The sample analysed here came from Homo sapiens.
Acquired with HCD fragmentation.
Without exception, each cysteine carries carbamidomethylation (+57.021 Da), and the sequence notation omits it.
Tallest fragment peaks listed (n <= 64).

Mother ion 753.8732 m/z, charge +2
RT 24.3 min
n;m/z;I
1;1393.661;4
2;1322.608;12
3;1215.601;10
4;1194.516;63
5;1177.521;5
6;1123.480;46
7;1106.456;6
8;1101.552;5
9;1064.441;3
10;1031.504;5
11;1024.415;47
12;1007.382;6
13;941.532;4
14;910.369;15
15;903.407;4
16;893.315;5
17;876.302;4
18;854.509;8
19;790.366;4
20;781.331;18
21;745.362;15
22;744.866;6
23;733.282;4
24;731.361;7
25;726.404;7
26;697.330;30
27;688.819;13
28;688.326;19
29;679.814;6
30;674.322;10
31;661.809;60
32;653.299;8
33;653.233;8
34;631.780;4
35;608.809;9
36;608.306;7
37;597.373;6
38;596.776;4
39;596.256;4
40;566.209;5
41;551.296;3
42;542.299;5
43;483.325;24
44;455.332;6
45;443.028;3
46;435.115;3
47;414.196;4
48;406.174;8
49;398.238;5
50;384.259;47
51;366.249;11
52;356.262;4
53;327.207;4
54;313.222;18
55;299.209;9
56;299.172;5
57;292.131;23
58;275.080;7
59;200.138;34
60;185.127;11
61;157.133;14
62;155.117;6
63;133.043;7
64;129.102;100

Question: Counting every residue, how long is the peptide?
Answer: Residue count: 13.

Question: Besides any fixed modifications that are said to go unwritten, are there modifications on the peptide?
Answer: No, nothing to report.

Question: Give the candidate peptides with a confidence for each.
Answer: IAKAVNEKSCNCL
ID confidence: 0.99
Not ruled out: -

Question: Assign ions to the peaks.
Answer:
133.043  imm C(cam)
157.133  a(2)
185.127  b(2)
200.138  AK internal
275.080  CN internal
292.131  y(2)
299.209  KAV internal
313.222  b(3)
356.262  a(4)
366.249  b(4)-H2O
384.259  b(4)
406.174  y(3)
414.196  AVNE internal
455.332  a(5)
483.325  b(5)
551.296  b(10)^2
566.209  y(4)
597.373  b(6)
608.306  b(11)^2
608.809  b(11)^2 iso1
653.233  y(5)
653.299  y(11)-NH3^2
661.809  y(11)^2
679.814  b(12)-NH3^2
688.326  b(12)^2
688.819  y(12)-NH3^2
697.330  y(12)^2
726.404  b(7)
744.866  parent-H2O^2
745.362  parent-NH3^2
781.331  y(6)
854.509  b(8)
910.369  y(7)
941.532  b(9)
1007.382  y(8)-NH3
1024.415  y(8)
1101.552  b(10)
1106.456  y(9)-NH3
1123.480  y(9)
1194.516  y(10)
1215.601  b(11)
1322.608  y(11)
1393.661  y(12)

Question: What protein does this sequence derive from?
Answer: Alpha-enolase (ENO1, P06733), residues 328 to 340.

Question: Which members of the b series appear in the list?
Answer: b2, b3, b4, b5, b6, b7, b8, b9, b10, b11 and b12.

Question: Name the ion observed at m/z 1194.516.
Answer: For m/z 1194.516, the assignment is y(10): the last 10 residues (AVNEKSCNCL), charge 1+.